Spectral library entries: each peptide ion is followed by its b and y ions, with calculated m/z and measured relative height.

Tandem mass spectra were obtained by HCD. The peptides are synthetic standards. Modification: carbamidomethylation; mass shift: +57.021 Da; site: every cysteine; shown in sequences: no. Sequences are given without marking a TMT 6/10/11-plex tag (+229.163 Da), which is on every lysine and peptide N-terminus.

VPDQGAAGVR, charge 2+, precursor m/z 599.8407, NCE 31
175.119:10 <y1> | 329.239:73 <b1> | 435.725:4 <y9^2> | 530.305:2 <y6> | 541.318:33 <b3> | 658.363:48 <y7> | 669.377:1 <b4> | 726.398:2 <b5> |
773.390:2 <y8> | 797.435:4 <b6> | 868.473:6 <b7> | 870.443:100 <y9> | 925.494:7 <b8> | 1024.562:6 <b9>

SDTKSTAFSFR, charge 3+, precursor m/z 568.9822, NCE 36
175.119:75 <y1> | 317.202:8 <b1> | 432.229:67 <b2> | 445.771:17 <b4^2> | 489.287:17 <b5^2> | 539.811:33 <b6^2> | 556.288:8 <y4> | 575.329:75 <b7^2> |
586.835:8 <y8^2> | 627.325:8 <y5> | 637.359:100 <y9^2> | 648.864:58 <b8^2> | 692.380:67 <b9^2> | 694.872:17 <y10^2> | 728.373:8 <y6> | 765.914:50 <b10^2> |
815.405:17 <y7>

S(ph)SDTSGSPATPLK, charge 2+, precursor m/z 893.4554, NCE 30
376.276:45 <y1> | 397.169:15 <b1> | 484.201:2 <b2> | 489.360:3 <y2> | 586.413:100 <y3> | 599.228:19 <b3> | 687.460:20 <y4> | 700.275:2 <b4> |
758.497:4 <y5> | 855.550:47 <y6> | 931.361:5 <b7> | 942.582:7 <y7> | 999.604:9 <y8> | 1086.636:7 <y9> | 1099.451:4 <b9> | 1187.683:13 <y10> |
1200.498:1 <b10> | 1302.710:2 <y11> | 1389.742:5 <y12> | 1410.635:1 <b12>

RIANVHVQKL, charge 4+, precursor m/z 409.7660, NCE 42
132.102:7 <y1> | 193.639:6 <b1^2> | 285.700:4 <b3^2> | 307.526:5 <b6^3> | 342.721:100 <b4^2> | 392.256:40 <b5^2> | 427.276:4 <y5^2> | 460.785:44 <b6^2> |
489.360:45 <y2> | 499.355:2 <b2> | 510.319:4 <b7^2> | 570.393:4 <b3> | 574.349:2 <b8^2> | 617.418:22 <y3> | 684.435:55 <b4> | 716.487:8 <y4> |
783.504:31 <b5> | 920.563:3 <b6>

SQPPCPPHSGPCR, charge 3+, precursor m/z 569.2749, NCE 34
175.119:6 <y1> | 317.202:5 <b1> | 357.161:17 <y6^2> | 405.687:14 <y7^2> | 432.202:3 <y3> | 445.261:100 <b2> | 454.214:98 <y8^2> | 489.224:13 <y4> |
534.229:1 <y9^2> | 542.314:5 <b3> | 565.784:10 <b8^2> | 576.256:31 <y5> | 582.755:2 <y10^2> | 609.300:5 <b9^2> | 631.282:16 <y11^2> | 637.811:2 <b10^2> |
713.315:15 <y6> | 766.353:2 <b12^2> | 799.397:46 <b5> | 810.368:35 <y7> | 907.420:36 <y8> | 1067.451:3 <y9> | 1164.504:3 <y10>

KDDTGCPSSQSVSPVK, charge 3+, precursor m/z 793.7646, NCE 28
286.702:8 <y3^2> | 330.218:7 <y4^2> | 351.731:15 <b2^2> | 376.276:20 <y1> | 409.245:40 <b3^2> | 459.768:3 <b4^2> | 475.344:5 <y2> | 487.298:2 <y7^2> |
488.279:2 <b5^2> | 568.295:38 <b6^2> | 572.397:77 <y3> | 587.428:1 <b1> | 616.821:4 <b7^2> | 622.856:24 <y10^2> | 659.429:100 <y4> | 660.337:17 <b8^2> |
702.455:3 <b2> | 702.871:2 <y11^2> | 703.853:17 <b9^2> | 758.497:26 <y5> | 767.882:49 <b10^2> | 811.398:63 <b11^2> | 817.482:5 <b3> | 845.529:30 <y6> |
860.932:55 <b12^2> | 904.448:47 <b13^2> | 918.530:2 <b4> | 973.588:5 <y7> | 975.551:2 <b5> | 1002.509:4 <b15^2> | 1060.620:4 <y8> | 1135.582:9 <b6> |
1147.652:1 <y9> | 1244.705:5 <y10> | 1319.667:2 <b8> | 1562.805:2 <y13>

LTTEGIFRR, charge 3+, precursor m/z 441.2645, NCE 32
175.119:100 <y1> | 239.648:4 <y3^2> | 296.190:3 <y4^2> | 324.701:73 <y5^2> | 343.254:18 <b1> | 389.222:7 <y6^2> | 444.302:30 <b2> | 478.288:13 <y3> |
490.270:21 <y8^2> | 545.350:37 <b3> | 574.337:38 <b8^2> | 648.394:11 <y5> | 674.392:27 <b4> | 731.414:40 <b5> | 777.437:9 <y6> | 844.498:8 <b6> |
979.532:5 <y8> | 991.566:7 <b7>

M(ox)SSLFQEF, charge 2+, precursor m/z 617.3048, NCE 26
166.086:17 <y1> | 295.129:6 <y2> | 423.187:3 <y3> | 551.270:11 <b3> | 570.256:2 <y4> | 664.354:100 <b4> | 811.422:77 <b5> | 939.481:57 <b6> |
1068.523:13 <b7>

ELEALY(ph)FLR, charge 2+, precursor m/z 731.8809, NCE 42
175.119:100 <y1> | 288.203:14 <y2> | 359.213:64 <b1> | 435.271:10 <y3> | 472.297:23 <b2> | 601.339:56 <b3> | 672.377:81 <b4> | 678.301:8 <y4> |
785.461:63 <b5> | 791.385:6 <y5> | 862.422:23 <y6> | 991.465:6 <y7> | 1028.490:23 <b6> | 1104.549:14 <y8> | 1175.559:4 <b7>

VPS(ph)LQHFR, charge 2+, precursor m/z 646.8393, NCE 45
175.119:64 <y1> | 322.187:20 <y2> | 329.239:100 <b1> | 459.246:14 <y3> | 587.305:7 <y4> | 700.389:8 <y5>